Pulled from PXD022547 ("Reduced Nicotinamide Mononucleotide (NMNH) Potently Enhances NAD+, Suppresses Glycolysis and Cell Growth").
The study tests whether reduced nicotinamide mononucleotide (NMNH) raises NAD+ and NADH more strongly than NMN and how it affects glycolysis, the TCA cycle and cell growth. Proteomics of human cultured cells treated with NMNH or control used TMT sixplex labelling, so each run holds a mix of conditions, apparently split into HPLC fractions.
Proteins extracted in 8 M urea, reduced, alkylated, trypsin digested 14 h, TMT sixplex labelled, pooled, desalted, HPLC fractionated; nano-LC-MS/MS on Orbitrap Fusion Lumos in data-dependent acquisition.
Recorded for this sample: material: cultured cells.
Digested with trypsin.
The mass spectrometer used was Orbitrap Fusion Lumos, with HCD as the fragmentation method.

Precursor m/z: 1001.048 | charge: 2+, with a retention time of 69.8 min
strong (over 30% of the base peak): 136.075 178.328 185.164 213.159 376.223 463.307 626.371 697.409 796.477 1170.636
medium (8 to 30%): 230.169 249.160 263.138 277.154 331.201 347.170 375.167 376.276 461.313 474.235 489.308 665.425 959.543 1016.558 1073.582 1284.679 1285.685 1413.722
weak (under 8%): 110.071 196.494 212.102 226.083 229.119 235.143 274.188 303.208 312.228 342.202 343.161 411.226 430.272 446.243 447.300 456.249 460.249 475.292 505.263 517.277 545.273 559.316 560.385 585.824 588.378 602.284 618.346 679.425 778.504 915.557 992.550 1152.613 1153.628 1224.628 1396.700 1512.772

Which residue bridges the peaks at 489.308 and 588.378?
The spacing comes out at 99.070. That corresponds to valine (V), residue mass 99.068.

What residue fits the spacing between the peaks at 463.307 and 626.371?
The gap is 163.064, which matches tyrosine (Y), residue mass 163.063.

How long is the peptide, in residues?
Residue count: 16.

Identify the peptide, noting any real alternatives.
LVYLVENPGGYVAYSK(tmt) (0.99)

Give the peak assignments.
1170.636 (y9), 376.223 (b3), 697.409 (y4), 213.159 (b2), 463.307 (y2), 626.371 (y3), 185.164 (a2), 136.075 (immonium Y), 796.477 (y5), 277.154 (YL internal), 230.169 (tag ion), 376.276 (y1), 489.308 (b4), 1073.582 (y8), 1016.558 (y7), 249.160 (YL-CO internal), 1285.685 (y10 isotope), 1284.679 (y10), 1413.722 (y11), 959.543 (y6), 375.167 (PGGY internal), 461.313 (a4), 474.235 (PGGYV internal), 263.138 (VY internal), 585.824 (y9²⁺), 545.273 (PGGYVA internal), 505.263 (YLVE internal), 343.161 (VEN internal), 235.143 (VY-CO internal), 588.378 (b5), 475.292 (VYLV internal), 1396.700 (y11-NH3), 212.102 (NP internal), 342.202 (LVE internal), 229.119 (VE internal), 560.385 (a5), 456.249 (LVEN internal)

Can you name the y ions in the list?
y1, y2, y3, y4, y5, y6, y7, y8, y9, y10 and y11.

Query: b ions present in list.
b2, b3, b4 and b5.